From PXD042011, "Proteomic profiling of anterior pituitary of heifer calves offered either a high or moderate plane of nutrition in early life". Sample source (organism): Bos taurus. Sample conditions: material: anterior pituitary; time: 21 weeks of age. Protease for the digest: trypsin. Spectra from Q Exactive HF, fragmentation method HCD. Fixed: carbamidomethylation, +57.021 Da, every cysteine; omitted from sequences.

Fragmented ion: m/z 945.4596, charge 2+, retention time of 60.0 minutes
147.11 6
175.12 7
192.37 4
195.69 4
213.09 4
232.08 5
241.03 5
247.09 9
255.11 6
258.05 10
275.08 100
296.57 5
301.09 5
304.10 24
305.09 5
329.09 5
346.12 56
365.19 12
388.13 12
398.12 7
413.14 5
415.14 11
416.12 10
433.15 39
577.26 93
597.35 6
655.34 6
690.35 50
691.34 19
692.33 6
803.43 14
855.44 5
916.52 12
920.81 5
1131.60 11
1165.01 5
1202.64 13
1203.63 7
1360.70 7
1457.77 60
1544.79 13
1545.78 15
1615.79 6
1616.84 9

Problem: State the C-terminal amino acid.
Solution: Residue: lysine (K).

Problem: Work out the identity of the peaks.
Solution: 147.11 [y1 +K] | 365.19 [y3 +SM] | 577.26 [y5 +PD] | 690.35 [y6 +L] | 803.43 [y7 +I] | 916.52 [y8 +L] | 1131.60 [y10 +SQ] | 1202.64 [y11 +A] | 1360.70 [y13 +SA] | 1457.77 [y14 +P] | 1544.79 [y15 +S] | 275.08 [b2 +NC] | 346.12 [b3 +A] | 433.15 [b4 +S] | 258.05 [b2-17] | 329.09 [b3-17] | 415.14 [b4-18] | 416.12 [b4-17] | 247.09 [a2] | 213.09 [int PD] | 232.08 [int CA] | 1545.78 [y15 13C]

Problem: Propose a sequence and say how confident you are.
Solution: NCASPSAASQLILPDSMK (secure)

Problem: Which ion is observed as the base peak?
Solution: Peak m/z 275.08 -> b2: the first 2 residues (NC), charge 1+.

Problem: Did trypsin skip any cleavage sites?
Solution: Missed cleavages: none.

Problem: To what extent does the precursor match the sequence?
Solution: A theoretical m/z of 945.4584 puts the error at +1.2 ppm.

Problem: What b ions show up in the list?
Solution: b2, b3 and b4.